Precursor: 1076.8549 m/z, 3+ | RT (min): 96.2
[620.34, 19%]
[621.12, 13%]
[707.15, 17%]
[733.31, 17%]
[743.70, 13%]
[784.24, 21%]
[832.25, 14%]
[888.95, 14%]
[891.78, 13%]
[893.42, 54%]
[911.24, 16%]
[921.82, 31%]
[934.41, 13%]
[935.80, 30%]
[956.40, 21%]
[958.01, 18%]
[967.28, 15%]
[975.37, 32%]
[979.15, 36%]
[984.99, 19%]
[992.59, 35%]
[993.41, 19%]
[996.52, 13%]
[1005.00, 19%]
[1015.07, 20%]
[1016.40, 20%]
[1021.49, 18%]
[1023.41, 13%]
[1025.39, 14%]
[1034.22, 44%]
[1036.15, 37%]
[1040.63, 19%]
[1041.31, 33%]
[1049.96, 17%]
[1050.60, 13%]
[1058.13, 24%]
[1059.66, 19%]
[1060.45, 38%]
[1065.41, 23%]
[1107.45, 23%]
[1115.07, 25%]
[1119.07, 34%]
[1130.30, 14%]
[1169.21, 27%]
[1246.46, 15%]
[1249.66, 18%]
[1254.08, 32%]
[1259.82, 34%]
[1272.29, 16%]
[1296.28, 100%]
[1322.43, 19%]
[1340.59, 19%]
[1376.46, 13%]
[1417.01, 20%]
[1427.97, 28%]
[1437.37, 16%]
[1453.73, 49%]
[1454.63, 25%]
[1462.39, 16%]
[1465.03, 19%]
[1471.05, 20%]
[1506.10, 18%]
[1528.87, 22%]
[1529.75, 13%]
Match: IGVPANEEC[Carbamidomethyl]C[Carbamidomethyl]PLLGGLADLDAAVC[Carbamidomethyl]LC[Carbamidomethyl]TAIR - 90%
Modified residues: carbamidomethylation on C9, carbamidomethylation on C10, carbamidomethylation on C24 and carbamidomethylation on C26
Formula: C135H226N38O45S4
Calculated mass: 3227.5447 Da
Precursor mass error: -0.6 ppm
Intensity explained: 29%
Bonds covered: 9 of 29
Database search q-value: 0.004
Measured neutral mass: 3227.543 Da
Order not shown by the fragments: I1-C9, P11-L12, G14-L19, D20-A22, C26-R30
Peak labels: 620.34 = y5, 733.31 = y6, 893.42 = y7, 992.59 = y8, 1249.66 = y11, 1049.96 = y20++, 1130.30 = y21++, 1340.59 = b12, 1453.73 = b13, 1119.07 = b22++, 1296.28 = b25-H2O++, 1462.39 = b28-H2O++, 993.41 = y8 M+1, 1454.63 = b13 M+1

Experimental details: Enzyme: trypsin. Ion dissociation was performed by CID. Low-resolution MS/MS; allow 0.5 m/z on fragment masses.